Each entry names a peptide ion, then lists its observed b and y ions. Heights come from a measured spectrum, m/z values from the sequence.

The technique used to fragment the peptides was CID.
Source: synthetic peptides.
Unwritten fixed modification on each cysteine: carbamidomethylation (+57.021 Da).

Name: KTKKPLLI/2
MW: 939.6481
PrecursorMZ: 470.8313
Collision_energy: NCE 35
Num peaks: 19
132.10 1 y1
230.15 7 b2
245.19 13 y2
292.20 1 b5^2
292.21 1 y5^2
348.74 2 b6^2
356.26 1 y6^2
358.24 8 b3
358.27 8 y3
405.28 100 b7^2
406.78 16 y7^2
455.32 17 y4
486.34 9 b4
583.39 15 b5
583.42 15 y5
696.48 16 b6
711.51 22 y6
809.56 7 b7
812.56 60 y7

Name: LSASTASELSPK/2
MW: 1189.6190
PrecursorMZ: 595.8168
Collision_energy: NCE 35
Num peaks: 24
201.12 16 b2
244.17 35 y2
272.16 6 b3
330.68 1 y6^2
331.20 100 y3
359.19 12 b4
416.72 2 y8^2
444.28 18 y4
460.24 12 b5
495.76 24 y10^2
531.28 18 b6
539.27 6 y11^2
573.32 22 y5
618.31 2 b7
660.36 86 y6
731.39 91 y7
747.35 10 b8
832.44 67 y8
860.44 45 b9
919.47 71 y9
947.47 25 b10
990.51 90 y10
1044.52 2 b11
1077.54 17 y11

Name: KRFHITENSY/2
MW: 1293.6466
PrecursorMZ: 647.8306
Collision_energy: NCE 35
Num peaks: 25
182.08 1 y1
269.11 9 y2
285.20 14 b2
341.71 3 b5^2
383.16 13 y3
392.23 4 b6^2
432.20 21 y7^2
432.27 21 b3
456.76 11 b7^2
505.73 26 y8^2
512.20 4 y4
513.78 49 b8^2
557.29 100 b9^2
569.33 38 b4
583.78 7 y9^2
613.25 22 y5
682.41 97 b5
726.33 7 y6
783.46 14 b6
863.39 7 y7
912.51 40 b7
1010.46 12 y8
1026.55 7 b8
1113.58 1 b9
1166.56 6 y9

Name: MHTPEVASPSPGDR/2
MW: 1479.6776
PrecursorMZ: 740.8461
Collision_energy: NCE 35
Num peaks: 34
269.11 25 b2
290.15 1 y2
347.17 1 y3
358.17 1 y7^2
370.15 23 b3
427.20 1 b8^2
443.22 1 y9^2
444.22 4 y4
467.21 1 b4
507.75 1 y10^2
519.24 1 b10^2
531.25 1 y5
556.27 3 y11^2
596.25 2 b5
596.28 2 b12^2
606.80 10 y12^2
628.30 12 y6
653.79 1 b13^2
675.33 6 y13^2
695.32 5 b6
715.34 13 y7
766.36 6 b7
786.37 12 y8
853.39 6 b8
885.44 4 y9
950.44 1 b9
1014.49 2 y10
1037.47 3 b10
1111.54 100 y11
1134.52 1 b11
1191.55 1 b12
1212.59 34 y12
1306.57 4 b13
1349.64 1 y13

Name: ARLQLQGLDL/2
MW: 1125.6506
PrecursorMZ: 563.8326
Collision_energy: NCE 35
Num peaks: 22
228.15 3 b2
247.13 46 y2
291.69 1 b5^2
341.23 2 b3
355.72 1 b6^2
360.21 2 y3
384.23 3 b7^2
417.23 20 y4
440.77 35 b8^2
469.29 19 b4
498.29 100 b9^2
528.31 2 y9^2
545.29 21 y5
582.37 28 b5
658.38 12 y6
710.43 60 b6
767.45 9 b7
786.44 2 y7
880.54 75 b8
899.52 6 y8
995.56 11 b9
1055.62 1 y9

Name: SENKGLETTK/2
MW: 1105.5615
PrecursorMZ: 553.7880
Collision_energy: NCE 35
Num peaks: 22
217.08 12 b2
248.16 30 y2
315.17 6 b6^2
331.12 12 b3
349.21 18 y3
379.69 2 b7^2
388.73 8 y7^2
430.21 5 b8^2
445.75 100 y8^2
459.22 32 b4
478.25 15 y4
510.27 26 y9^2
516.24 17 b5
591.33 12 y5
629.33 4 b6
648.36 79 y6
758.37 19 b7
776.45 26 y7
859.42 10 b8
890.49 23 y8
960.46 15 b9
1019.54 1 y9

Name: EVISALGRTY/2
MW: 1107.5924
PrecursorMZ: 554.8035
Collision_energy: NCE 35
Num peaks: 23
182.08 29 y1
229.12 12 b2
283.13 27 y2
305.17 1 y5^2
342.20 9 b3
384.21 2 y7^2
413.74 2 b8^2
429.23 6 b4
439.23 13 y3
440.75 16 y8^2
464.27 79 b9^2
490.28 3 y9^2
496.25 100 y4
500.27 16 b5
609.34 52 y5
613.36 34 b6
670.38 7 b7
680.37 19 y6
767.40 38 y7
826.48 29 b8
880.49 22 y8
927.53 49 b9
979.56 1 y9

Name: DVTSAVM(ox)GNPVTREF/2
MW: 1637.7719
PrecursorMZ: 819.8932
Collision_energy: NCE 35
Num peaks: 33
295.13 3 y2
316.15 4 b3
403.18 1 b4
451.23 43 y3
460.24 1 y8^2
474.22 9 b5
533.75 2 y9^2
552.28 68 y4
573.29 19 b6
583.29 22 y10^2
618.81 3 y11^2
651.35 6 y5
662.32 18 y12^2
672.83 22 b13^2
712.85 58 y13^2
720.32 40 b7
737.35 92 b14^2
748.40 100 y6
762.38 18 y14^2
777.34 16 b8
862.44 18 y7
891.39 58 b9
919.46 67 y8
988.44 5 b10
1066.50 56 y9
1087.51 44 b11
1165.57 31 y10
1188.56 27 b12
1236.60 10 y11
1323.64 7 y12
1344.66 21 b13
1424.68 1 y13
1473.70 1 b14

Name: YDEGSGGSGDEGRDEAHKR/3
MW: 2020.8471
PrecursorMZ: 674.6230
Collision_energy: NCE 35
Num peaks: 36
256.16 2 y4^2
279.10 16 b2
303.21 1 y2
320.68 2 y5^2
378.19 1 y6^2
408.14 8 b3
440.27 1 y3
456.24 1 y7^2
465.16 3 b4
484.75 8 y8^2
511.31 3 y4
549.28 35 y9^2
552.19 5 b5
609.22 1 b6
634.24 3 b13^2
635.30 18 y11^2
640.35 9 y5
666.24 6 b7
678.82 1 y12^2
691.76 1 b14^2
707.33 24 y13^2
735.84 47 y14^2
753.27 2 b8
755.38 2 y6
756.28 2 b15^2
779.35 40 y15^2
807.86 100 y16^2
810.29 1 b9
872.39 86 y17^2
924.38 5 b18^2
925.32 12 b10
929.90 36 y18^2
1054.36 1 b11
1097.54 2 y9
1382.51 1 b14
1511.55 1 b15

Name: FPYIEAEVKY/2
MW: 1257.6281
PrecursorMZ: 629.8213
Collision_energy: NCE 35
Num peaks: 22
182.08 3 y1
245.13 14 b2
305.17 1 y5^2
310.18 26 y2
369.69 1 y6^2
408.19 19 b3
409.24 42 y3
426.23 1 y7^2
507.76 9 y8^2
521.28 17 b4
538.29 9 y4
556.29 100 y9^2
609.32 21 y5
650.32 16 b5
721.36 11 b6
738.37 70 y6
850.40 65 b7
851.45 70 y7
949.47 97 b8
1014.51 65 y8
1077.56 19 b9
1111.57 13 y9

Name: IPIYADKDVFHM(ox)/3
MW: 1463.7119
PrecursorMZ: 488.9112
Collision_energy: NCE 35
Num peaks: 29
166.05 3 y1
211.14 6 b2
275.13 1 y4^2
303.11 2 y2
324.23 1 b3
332.64 2 y5^2
396.69 4 y6^2
401.23 1 b7^2
450.18 7 y3
454.20 1 y7^2
458.74 4 b8^2
489.72 1 y8^2
508.28 2 b9^2
549.25 4 y4
558.33 1 b5
571.25 15 y9^2
581.81 1 b10^2
627.79 36 y10^2
650.34 11 b11^2
664.28 5 y5
673.36 2 b6
676.32 100 y11^2
792.37 1 y6
801.45 2 b7
907.40 1 y7
916.48 1 b8
978.43 1 y8
1141.50 1 y9
1162.61 1 b10